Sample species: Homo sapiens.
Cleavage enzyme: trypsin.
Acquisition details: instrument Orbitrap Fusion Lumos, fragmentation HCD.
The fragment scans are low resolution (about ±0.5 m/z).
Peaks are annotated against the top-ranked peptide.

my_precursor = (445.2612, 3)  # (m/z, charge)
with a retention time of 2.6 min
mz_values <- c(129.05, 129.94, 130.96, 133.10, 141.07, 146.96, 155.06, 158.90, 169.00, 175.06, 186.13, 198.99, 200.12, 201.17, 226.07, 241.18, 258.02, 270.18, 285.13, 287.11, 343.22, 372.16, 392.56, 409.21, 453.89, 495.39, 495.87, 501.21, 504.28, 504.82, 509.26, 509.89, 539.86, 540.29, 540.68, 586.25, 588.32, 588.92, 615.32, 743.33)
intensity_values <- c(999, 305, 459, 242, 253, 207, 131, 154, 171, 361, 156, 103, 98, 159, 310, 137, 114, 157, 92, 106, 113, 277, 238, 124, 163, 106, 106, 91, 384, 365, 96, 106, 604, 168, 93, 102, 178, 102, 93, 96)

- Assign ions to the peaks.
  129.05,b2^2+ or y1-18
146.96,y1
343.22,b6^2+ or y3-18
372.16,b3

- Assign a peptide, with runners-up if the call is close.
  KKDSILSGGSTLK
Conf.: 0.95

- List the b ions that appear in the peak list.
  b3.

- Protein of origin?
  Isoform 2 of Rab GTPase-activating protein 1 (RABGAP1, Q9Y3P9-2), residues 575 to 587.

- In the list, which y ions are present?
  y1.

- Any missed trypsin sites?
  2, after K1 and K2.